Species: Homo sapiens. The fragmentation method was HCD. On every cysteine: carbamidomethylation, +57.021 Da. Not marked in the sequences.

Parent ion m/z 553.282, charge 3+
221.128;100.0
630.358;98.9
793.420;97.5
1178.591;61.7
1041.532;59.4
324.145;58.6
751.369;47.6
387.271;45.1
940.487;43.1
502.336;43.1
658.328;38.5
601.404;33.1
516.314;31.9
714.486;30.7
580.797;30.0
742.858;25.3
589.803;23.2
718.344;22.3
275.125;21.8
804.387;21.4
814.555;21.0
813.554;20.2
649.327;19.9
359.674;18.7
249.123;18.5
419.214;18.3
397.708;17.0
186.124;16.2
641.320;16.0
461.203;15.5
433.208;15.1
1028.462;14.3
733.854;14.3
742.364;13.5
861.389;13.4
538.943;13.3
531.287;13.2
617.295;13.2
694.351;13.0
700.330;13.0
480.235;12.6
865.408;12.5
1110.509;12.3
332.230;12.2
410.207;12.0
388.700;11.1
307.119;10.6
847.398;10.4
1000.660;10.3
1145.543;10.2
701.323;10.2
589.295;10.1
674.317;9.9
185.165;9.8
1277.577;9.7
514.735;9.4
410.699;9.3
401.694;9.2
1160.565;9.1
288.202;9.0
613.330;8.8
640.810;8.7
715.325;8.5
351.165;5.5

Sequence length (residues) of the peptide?
Residues: 12.

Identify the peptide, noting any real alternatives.
(carb)-IWHHTFYNELRV (confidence 99%)

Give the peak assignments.
y3: 387.271
y4: 516.314
y5: 630.358
y6: 793.420
y7: 940.487
y8: 1041.532
y9: 1178.591
y9++: 589.803
y10++: 658.328
y11++: 751.369
b3: 480.235
b4: 617.295
b5: 718.344
b5++: 359.674
b6: 865.408
b6++: 433.208
b7: 1028.462
b7++: 514.735
y5-NH3: 613.330
y6-NH3++: 388.700
y9-H2O++: 580.797
y10-H2O++: 649.327
y11-H2O++: 742.364
y11-NH3++: 742.858
b5-H2O: 700.330
b6-H2O: 847.398
a4: 589.295
internal HH: 275.125
internal WH: 324.145
internal WHH: 461.203
Probably co-isolated: TFYGLHQDFPSVVLVGLGKK [z=4] - b2 249.123, y3 332.230, y5 502.336, y6 601.404, y7 714.486, y8 813.554